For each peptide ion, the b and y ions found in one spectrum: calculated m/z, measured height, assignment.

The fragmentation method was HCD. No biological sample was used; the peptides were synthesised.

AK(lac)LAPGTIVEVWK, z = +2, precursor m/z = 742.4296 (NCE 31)
147.113 <17> <y1>
272.160 <100> <b2>
356.205 <1> <b7++>
385.245 <66> <b3>
432.261 <2> <y3>
456.282 <11> <b4>
514.792 <5> <y9++>
550.311 <1> <y10++>
553.334 <1> <b5>
561.303 <9> <y4>
660.372 <6> <y5>
669.377 <3> <b12++>
773.456 <2> <y6>
874.503 <1> <y7>
923.556 <1> <b9>
931.525 <2> <y8>
1028.578 <39> <y9>
1099.615 <13> <y10>
1151.667 <1> <b11>
1212.699 <12> <y11>

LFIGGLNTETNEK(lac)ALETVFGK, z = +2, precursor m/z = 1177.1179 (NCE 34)
147.113 <23> <y1>
204.134 <59> <y2>
261.160 <90> <b2>
351.203 <100> <y3>
431.265 <16> <b4>
450.271 <27> <y4>
488.287 <21> <b5>
551.319 <62> <y5>
680.361 <46> <y6>
793.445 <35> <y7>
864.483 <52> <y8>
1064.599 <27> <y9>
1193.641 <17> <y10>
1307.684 <33> <y11>
1408.732 <34> <y12>
1537.774 <23> <y13>
1638.822 <18> <y14>
1752.865 <18> <y15>

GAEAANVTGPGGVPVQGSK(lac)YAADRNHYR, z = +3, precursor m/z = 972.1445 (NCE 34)
129.066 <12> <b2>
175.119 <31> <y1>
258.108 <21> <b3>
329.146 <24> <b4>
400.183 <10> <b5>
475.241 <12> <y3>
514.226 <11> <b6>
745.385 <34> <y5>
755.363 <13> <y12++>
917.453 <36> <y15++>
1072.535 <44> <y19++>
1101.046 <65> <y20++>
1151.570 <100> <y21++>
1201.104 <27> <y22++>
1258.125 <21> <y23++>
1293.644 <11> <y24++>

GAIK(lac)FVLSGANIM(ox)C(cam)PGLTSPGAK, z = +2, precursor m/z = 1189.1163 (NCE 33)
218.150 <10> <y2>
242.150 <14> <b3>
372.224 <100> <y4>
442.266 <35> <b4>
459.256 <36> <y5>
560.304 <31> <y6>
589.334 <40> <b5>
688.403 <43> <b6>
801.487 <12> <b7>
827.462 <93> <y9>

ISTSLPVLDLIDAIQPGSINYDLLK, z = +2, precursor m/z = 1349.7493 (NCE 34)
147.113 <5> <y1>
201.123 <12> <b2>
260.197 <5> <y2>
302.171 <2> <b3>
373.281 <5> <y3>
389.203 <10> <b4>
488.308 <7> <y4>
502.287 <5> <b5>
651.371 <6> <y5>
698.408 <3> <b7>
765.414 <19> <y6>
878.498 <5> <y7>
965.530 <5> <y8>
1022.552 <6> <y9>
1039.603 <3> <b10>
1119.604 <100> <y10>
1247.663 <10> <y11>
1360.747 <9> <y12>
1431.784 <15> <y13>
1546.811 <15> <y14>
1659.895 <5> <y15>
1772.979 <4> <y16>

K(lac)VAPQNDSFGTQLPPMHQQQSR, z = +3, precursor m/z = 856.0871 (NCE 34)
175.119 <17> <y1>
262.151 <3> <y2>
300.192 <26> <b2>
371.229 <26> <b3>
392.196 <2> <y6++>
506.243 <6> <y8++>
518.268 <4> <y4>
554.769 <40> <y9++>
596.340 <2> <b5>
646.327 <8> <y5>
754.375 <2> <y13++>
783.386 <10> <y6>
912.442 <2> <b8>
914.426 <5> <y7>
928.939 <2> <y16++>
985.961 <3> <y17++>
1011.479 <21> <y8>
1098.516 <13> <y19++>
1108.532 <100> <y9>
1134.035 <5> <y20++>
1221.616 <11> <y10>
1349.674 <4> <y11>
1450.722 <3> <y12>
1507.743 <6> <y13>

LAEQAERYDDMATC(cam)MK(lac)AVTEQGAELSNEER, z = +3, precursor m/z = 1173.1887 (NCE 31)
175.119 <58> <y1>
185.128 <2> <b2>
217.106 <5> <y3++>
304.162 <30> <y2>
374.185 <13> <y6++>
433.204 <5> <y3>
442.230 <17> <b4>
481.241 <8> <b8++>
547.247 <27> <y4>
596.267 <6> <b10++>
631.286 <16> <y11++>
634.279 <100> <y5>
661.788 <4> <b11++>
681.810 <12> <y12++>
731.344 <4> <y13++>
747.363 <53> <y6>
747.830 <11> <b13++>
798.410 <10> <b7>
876.406 <30> <y7>
947.443 <31> <y8>
961.474 <22> <b8>
1004.464 <71> <y9>
1076.501 <6> <b9>
1098.499 <12> <y19++>
1132.523 <57> <y10>
1191.528 <14> <b10>
1193.522 <1> <b20++>
1261.566 <29> <y11>
1286.062 <7> <b22++>
1322.568 <16> <b11>
1362.613 <57> <y12>
1386.101 <3> <b24++>
1393.605 <22> <b12>
1461.682 <23> <y13>
1494.653 <2> <b13>
1532.719 <17> <y14>
1602.698 <3> <y27++>
1863.875 <4> <y16>
2056.877 <1> <b17>

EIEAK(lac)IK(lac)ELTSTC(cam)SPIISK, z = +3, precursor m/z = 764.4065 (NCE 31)
147.113 <35> <y1>
234.145 <100> <y2>
243.134 <67> <b2>
279.186 <13> <y5++>
347.229 <23> <y3>
372.177 <22> <b3>
443.214 <5> <b4>
557.366 <40> <y5>
643.330 <53> <b5>
644.398 <32> <y6>
756.414 <56> <b6>
804.428 <5> <y7>
1073.053 <4> <b18++>
1085.573 <9> <b8>

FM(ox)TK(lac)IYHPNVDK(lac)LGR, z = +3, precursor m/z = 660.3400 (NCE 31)
175.119 <1> <y1>
232.140 <1> <y2>
295.111 <1> <b2>
396.159 <1> <b3>
485.769 <1> <y8++>
545.341 <1> <y4>
554.299 <1> <y9++>
596.275 <1> <b4>
635.831 <1> <y10++>
660.367 <100> <y5>
692.373 <1> <y11++>
759.436 <1> <y6>
792.431 <1> <y12++>
842.954 <1> <y13++>
872.422 <1> <b6>
873.479 <1> <y7>
874.440 <1> <b13++>
916.472 <1> <y14++>
970.532 <1> <y8>
1107.591 <1> <y9>
1270.654 <1> <y10>
1383.738 <1> <y11>

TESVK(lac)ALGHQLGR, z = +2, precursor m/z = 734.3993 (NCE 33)
175.119 <7> <y1>
231.098 <34> <b2>
232.140 <15> <y2>
318.130 <30> <b3>
345.224 <13> <y3>
417.198 <4> <b4>
426.246 <4> <y8++>
473.283 <17> <y4>
498.261 <4> <b9++>
526.304 <26> <y9++>
575.838 <10> <y10++>
610.342 <24> <y5>
617.314 <3> <b5>
619.354 <31> <y11++>
667.363 <83> <y6>
683.875 <4> <y12++>
688.351 <3> <b6>
780.448 <59> <y7>
801.435 <1> <b7>
851.485 <100> <y8>
995.516 <3> <b9>
1051.601 <84> <y9>
1123.574 <5> <b10>
1150.669 <14> <y10>
1236.658 <2> <b11>
1237.701 <33> <y11>

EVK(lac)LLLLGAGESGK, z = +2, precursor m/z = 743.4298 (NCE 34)
147.113 <15> <y1>
204.134 <12> <y2>
229.118 <13> <b2>
291.166 <33> <y3>
303.148 <2> <y7++>
420.209 <7> <y4>
429.234 <48> <b3>
477.230 <28> <y5>
542.318 <11> <b4>
548.267 <21> <y6>
605.289 <100> <y7>
655.403 <9> <b5>
718.373 <67> <y8>
768.487 <4> <b6>
831.457 <68> <y9>
944.541 <63> <y10>
1057.625 <47> <y11>
1257.741 <12> <y12>

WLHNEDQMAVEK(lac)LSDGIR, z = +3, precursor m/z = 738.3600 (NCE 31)
175.119 <80> <y1>
288.203 <12> <y2>
300.171 <14> <b2>
345.224 <46> <y3>
398.175 <13> <b6++>
460.251 <12> <y4>
462.204 <6> <b7++>
527.724 <3> <b8++>
547.283 <100> <y5>
563.243 <17> <b9++>
660.367 <30> <y6>
680.315 <24> <b5>
795.342 <12> <b6>
833.898 <5> <b13++>
860.484 <38> <y7>
923.401 <28> <b7>
957.455 <5> <y16++>
989.526 <31> <y8>
1054.441 <23> <b8>
1088.595 <29> <y9>
1125.478 <21> <b9>
1159.632 <12> <y10>
1224.547 <2> <b10>
1290.672 <2> <y11>
1353.589 <9> <b11>

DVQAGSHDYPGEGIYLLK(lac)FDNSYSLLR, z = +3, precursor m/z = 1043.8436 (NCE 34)
175.119 <70> <y1>
288.203 <24> <y2>
343.161 <12> <b3>
488.319 <14> <y4>
657.273 <12> <b13++>
713.815 <9> <b14++>
738.414 <16> <y6>
810.338 <25> <b8>
852.454 <52> <y13++>
852.457 <52> <y7>
967.484 <56> <y8>
973.401 <60> <b9>
1114.553 <100> <y9>
1256.518 <10> <b12>
1313.539 <54> <b13>
1314.669 <69> <y10>
1426.623 <39> <b14>
1427.753 <28> <y11>
1540.837 <12> <y12>

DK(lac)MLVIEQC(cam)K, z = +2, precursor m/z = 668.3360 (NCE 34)
147.113 <10> <y1>
316.150 <100> <b2>
447.191 <49> <b3>
560.275 <9> <b4>
659.343 <4> <b5>